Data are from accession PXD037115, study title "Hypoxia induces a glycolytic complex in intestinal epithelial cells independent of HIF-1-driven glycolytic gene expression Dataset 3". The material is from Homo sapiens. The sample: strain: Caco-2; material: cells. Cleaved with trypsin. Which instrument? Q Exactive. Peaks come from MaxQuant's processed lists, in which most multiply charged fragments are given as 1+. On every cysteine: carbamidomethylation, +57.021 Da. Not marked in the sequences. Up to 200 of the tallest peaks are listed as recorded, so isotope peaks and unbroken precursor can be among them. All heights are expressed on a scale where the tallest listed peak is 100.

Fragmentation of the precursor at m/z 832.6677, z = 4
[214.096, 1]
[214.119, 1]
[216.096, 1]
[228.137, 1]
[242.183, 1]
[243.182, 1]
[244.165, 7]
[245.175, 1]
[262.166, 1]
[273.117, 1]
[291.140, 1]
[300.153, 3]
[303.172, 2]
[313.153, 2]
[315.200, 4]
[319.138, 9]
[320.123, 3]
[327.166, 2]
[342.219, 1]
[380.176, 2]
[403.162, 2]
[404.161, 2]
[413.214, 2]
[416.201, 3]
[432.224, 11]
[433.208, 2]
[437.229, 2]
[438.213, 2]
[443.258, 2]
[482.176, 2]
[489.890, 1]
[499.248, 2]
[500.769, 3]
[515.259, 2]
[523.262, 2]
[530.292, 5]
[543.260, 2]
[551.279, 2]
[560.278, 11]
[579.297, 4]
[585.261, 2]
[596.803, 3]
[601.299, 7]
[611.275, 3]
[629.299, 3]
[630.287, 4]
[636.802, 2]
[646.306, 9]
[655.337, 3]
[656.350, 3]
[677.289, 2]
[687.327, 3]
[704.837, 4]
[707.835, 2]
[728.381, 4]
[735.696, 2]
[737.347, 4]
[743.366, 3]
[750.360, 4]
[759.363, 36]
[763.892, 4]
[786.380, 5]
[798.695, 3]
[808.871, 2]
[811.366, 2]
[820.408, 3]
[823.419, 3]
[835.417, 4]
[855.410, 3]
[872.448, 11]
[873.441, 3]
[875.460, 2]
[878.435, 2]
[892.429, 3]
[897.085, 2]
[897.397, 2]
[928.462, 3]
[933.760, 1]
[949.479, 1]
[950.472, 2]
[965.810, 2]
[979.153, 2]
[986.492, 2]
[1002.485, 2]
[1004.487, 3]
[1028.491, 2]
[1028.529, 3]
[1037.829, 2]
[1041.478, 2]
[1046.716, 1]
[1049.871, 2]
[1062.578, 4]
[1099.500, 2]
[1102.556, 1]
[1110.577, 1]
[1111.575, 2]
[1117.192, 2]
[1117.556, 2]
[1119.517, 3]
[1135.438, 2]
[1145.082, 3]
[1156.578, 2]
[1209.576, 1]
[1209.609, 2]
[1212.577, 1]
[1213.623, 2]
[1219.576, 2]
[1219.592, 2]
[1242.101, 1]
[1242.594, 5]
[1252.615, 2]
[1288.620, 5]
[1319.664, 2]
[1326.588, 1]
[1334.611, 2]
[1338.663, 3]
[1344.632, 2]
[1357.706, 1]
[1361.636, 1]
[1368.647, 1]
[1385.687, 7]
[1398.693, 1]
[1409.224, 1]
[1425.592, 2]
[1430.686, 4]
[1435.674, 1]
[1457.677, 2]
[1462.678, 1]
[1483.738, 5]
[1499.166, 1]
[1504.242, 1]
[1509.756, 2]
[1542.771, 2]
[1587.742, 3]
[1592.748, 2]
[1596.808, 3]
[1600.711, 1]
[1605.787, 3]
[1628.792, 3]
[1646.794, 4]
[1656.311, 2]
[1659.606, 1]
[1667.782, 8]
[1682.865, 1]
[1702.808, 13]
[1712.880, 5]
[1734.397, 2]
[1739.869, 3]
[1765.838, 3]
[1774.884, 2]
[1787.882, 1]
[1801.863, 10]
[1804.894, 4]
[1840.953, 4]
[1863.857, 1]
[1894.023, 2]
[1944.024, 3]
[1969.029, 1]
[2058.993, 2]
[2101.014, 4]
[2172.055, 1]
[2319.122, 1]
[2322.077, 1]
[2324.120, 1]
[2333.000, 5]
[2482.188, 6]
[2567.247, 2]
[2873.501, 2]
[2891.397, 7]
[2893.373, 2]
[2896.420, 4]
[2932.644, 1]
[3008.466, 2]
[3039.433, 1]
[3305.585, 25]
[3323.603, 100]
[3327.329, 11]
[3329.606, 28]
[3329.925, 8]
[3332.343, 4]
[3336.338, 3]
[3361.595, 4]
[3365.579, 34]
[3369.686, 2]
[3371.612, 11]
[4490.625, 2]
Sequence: NGFIQSLKDDPSQSANVLGEAQK[Formyl]LNDSQAPK
ID confidence: good, 90%
Also possible: nothing close
Modified residues: formylation on K23; Calculated monoisotopic mass: 3326.6379 Da; Precursor mass error: +1.1 ppm; Cleavages seen: 17 of 30; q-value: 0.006; Protein match: Immunoglobulin G-binding protein A (spa, P38507); Location: 62-92; Neutral mass: 3326.642 Da
Annotation:
- y2, 244.165
- int SAN, 273.117
- a3, 291.140
- int LGE, 300.153
- y3, 315.200
- b3, 319.138
- b4, 432.224
- y4, 443.258
- int K[Formyl]LND, 499.248
- y5, 530.292
- b5-NH3, 543.260
- b5, 560.278
- int PSQSAN, 585.261
- b6-H2O, 629.299
- b6-NH3, 630.287
- b7-NH3, 743.366
- b14-H2O(2+), 750.360
- y7, 759.363
- y14(2+), 763.892
- b15-NH3(2+), 786.380
- y8-NH3, 855.410
- y8, 872.448
- b17-H2O(2+), 892.429
- y18(2+), 949.479
- b19(2+), 986.492
- y19-H2O(2+), 1004.487
- y9, 1028.529
- y10, 1156.578
- y11-H2O, 1209.609
- b23-H2O(2+), 1219.592
- y12-H2O, 1338.663
- b13, 1430.686
- y14-NH3, 1509.756
- b29(2+), 1542.771
- b16, 1702.808
- y16, 1739.869
- b17, 1801.863
- b20, 2101.014
- b21, 2172.055
- y27, 2896.420